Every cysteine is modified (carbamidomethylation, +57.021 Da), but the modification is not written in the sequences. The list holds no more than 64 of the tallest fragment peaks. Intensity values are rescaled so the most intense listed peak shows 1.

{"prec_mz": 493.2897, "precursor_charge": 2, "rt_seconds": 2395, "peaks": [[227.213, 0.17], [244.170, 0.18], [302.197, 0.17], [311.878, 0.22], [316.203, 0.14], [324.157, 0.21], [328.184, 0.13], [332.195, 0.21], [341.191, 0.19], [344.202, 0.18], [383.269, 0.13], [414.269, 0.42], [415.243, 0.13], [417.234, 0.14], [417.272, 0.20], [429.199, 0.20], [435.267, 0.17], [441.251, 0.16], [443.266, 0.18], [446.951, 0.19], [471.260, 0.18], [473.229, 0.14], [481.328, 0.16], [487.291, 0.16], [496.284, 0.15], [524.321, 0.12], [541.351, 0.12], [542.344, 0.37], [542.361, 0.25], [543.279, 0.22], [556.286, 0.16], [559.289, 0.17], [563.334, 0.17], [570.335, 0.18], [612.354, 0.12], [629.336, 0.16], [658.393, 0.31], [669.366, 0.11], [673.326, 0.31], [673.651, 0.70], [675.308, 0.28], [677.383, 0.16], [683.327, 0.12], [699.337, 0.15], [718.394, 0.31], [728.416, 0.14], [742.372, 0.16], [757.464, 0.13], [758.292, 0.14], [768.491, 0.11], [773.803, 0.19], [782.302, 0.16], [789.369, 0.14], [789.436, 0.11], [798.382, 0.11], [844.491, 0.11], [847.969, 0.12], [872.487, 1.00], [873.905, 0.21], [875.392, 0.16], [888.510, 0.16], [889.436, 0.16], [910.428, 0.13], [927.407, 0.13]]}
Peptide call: IDVLMVAPK [high, 99%]
Modifications: none | Elemental formula: C45H80N10O12S | Error: -3.0 ppm | Intensity explained: 16% | Bond coverage: 4 of 8 | Protein match: Ketol-acid reductoisomerase (NADP(+)) (ilvC, B8GXW2) | Location: 123-131 | Protein's organism: Caulobacter vibrioides | Measured neutral mass: 984.565 Da
Ions assigned:
- 328.18: b3
- 414.27: y4
- 658.39: y6
- 757.46: y7
- 872.49: y8

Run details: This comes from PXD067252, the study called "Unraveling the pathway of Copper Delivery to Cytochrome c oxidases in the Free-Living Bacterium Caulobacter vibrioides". The origin of the sample is Caulobacter vibrioides NA1000. enzyme=trypsin. The mass spectrometer used for acquisition was timsTOF Pro.